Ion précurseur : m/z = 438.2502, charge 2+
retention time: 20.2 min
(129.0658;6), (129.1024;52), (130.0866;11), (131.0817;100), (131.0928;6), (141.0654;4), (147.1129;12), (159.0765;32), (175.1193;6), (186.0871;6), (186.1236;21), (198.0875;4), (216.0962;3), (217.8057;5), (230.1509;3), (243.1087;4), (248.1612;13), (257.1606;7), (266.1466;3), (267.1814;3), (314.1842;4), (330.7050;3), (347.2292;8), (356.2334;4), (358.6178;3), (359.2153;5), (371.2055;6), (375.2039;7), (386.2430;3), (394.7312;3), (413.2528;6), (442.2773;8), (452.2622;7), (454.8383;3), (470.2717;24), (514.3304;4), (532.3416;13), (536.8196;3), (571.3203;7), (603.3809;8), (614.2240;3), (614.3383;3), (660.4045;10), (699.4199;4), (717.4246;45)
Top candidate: SAGGAGKVTK
Certainty: secure, 99%
Chemical formula: C36H66N12O13
Mass error: -1.6 ppm
Matched intensity: 78%
Cleavages seen: 8 of 9
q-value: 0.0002
Neutral mass: 874.486 Da
Assigned peaks: 147.1129 -> y1; 248.1612 -> y2; 347.2292 -> y3; 532.3416 -> y5; 603.3809 -> y6; 660.4045 -> y7; 330.7050 -> y7^2+; 717.4246 -> y8; 359.2153 -> y8^2+; 394.7312 -> y9^2+; 159.0765 -> b2; 216.0962 -> b3; 129.1024 -> y1-18; 130.0866 -> y1-17; 230.1509 -> y2-18; 514.3304 -> y5-18; 699.4199 -> y8-18; 141.0654 -> b2-18; 198.0875 -> b3-18; 131.0817 -> a2; 129.0658 -> int. AG; 186.0871 -> int. AGG; 186.1236 -> int. GK; 243.1087 -> int. GGAG; 257.1606 -> int. AGK; 314.1842 -> int. GAGK

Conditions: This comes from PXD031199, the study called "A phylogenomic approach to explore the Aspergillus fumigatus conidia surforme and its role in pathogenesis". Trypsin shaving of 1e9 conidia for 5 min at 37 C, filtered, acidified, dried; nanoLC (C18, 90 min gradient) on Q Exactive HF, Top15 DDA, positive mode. Sample conditions: material: conidial surface peptides (trypsin shaving); medium: potato dextrose agar. Protein digestion was performed with trypsin. What were the spectra measured on? Q Exactive HF.